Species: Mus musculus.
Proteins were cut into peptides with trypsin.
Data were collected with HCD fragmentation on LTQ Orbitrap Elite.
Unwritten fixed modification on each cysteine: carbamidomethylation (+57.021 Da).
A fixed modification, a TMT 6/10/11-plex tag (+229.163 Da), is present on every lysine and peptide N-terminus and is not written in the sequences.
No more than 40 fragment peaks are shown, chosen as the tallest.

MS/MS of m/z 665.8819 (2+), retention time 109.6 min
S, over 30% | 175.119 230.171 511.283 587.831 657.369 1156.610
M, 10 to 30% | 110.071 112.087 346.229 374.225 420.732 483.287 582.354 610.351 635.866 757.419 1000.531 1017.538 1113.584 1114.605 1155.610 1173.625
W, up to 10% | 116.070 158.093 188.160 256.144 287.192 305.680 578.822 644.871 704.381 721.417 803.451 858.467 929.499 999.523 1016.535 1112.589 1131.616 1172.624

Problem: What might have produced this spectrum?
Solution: GSHVFTAARR, probability 0.99

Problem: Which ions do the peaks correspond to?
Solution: 175.12 y1; 721.42 y6; 287.19 b1; 374.23 b2; 511.28 b3; 610.35 b4; 757.42 b5; 858.47 b6; 929.50 b7; 578.82 b9(2+); 158.09 y1-NH3; 704.38 y6-NH3; 803.45 y7-NH3; 420.73 b6-H2O(2+); 346.23 a2; 483.29 a3; 582.35 a4; 657.37 precursor-NH3(2+); 110.07 immonium H; 112.09 immonium R-NH3; 230.17 intact tag

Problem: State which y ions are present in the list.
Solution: y1 and y6.